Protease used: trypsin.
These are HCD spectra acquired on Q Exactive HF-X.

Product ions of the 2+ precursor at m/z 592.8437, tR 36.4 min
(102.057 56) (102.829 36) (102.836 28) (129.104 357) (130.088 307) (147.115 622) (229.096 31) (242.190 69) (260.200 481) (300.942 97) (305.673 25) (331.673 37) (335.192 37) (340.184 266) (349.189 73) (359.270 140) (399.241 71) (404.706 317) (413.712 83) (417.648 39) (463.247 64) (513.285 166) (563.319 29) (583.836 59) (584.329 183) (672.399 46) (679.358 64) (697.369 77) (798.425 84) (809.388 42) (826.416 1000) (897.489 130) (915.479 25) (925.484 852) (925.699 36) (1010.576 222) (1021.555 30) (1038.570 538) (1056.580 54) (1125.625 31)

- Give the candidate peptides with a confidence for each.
  RIENPSEVLK
Confidence in the match: 99%

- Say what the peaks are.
  147.115 y(1) | 260.200 y(2) | 359.270 y(3) | 672.399 y(6) | 915.479 y(8) | 399.241 b(3) | 513.285 b(4) | 305.673 b(5)^2 | 697.369 b(6) | 349.189 b(6)^2 | 826.416 b(7) | 413.712 b(7)^2 | 925.484 b(8) | 463.247 b(8)^2 | 1038.570 b(9) | 129.104 y(1)-18 | 130.088 y(1)-17 | 242.190 y(2)-18 | 897.489 y(8)-18 | 1010.576 y(9)-18 | 679.358 b(6)-18 | 340.184 b(6)-18^2 | 809.388 b(7)-17 | 404.706 b(7)-18^2 | 1021.555 b(9)-17 | 798.425 a(7) | 583.836 precursor-18^2 | 584.329 precursor-17^2 | 102.057 immonium E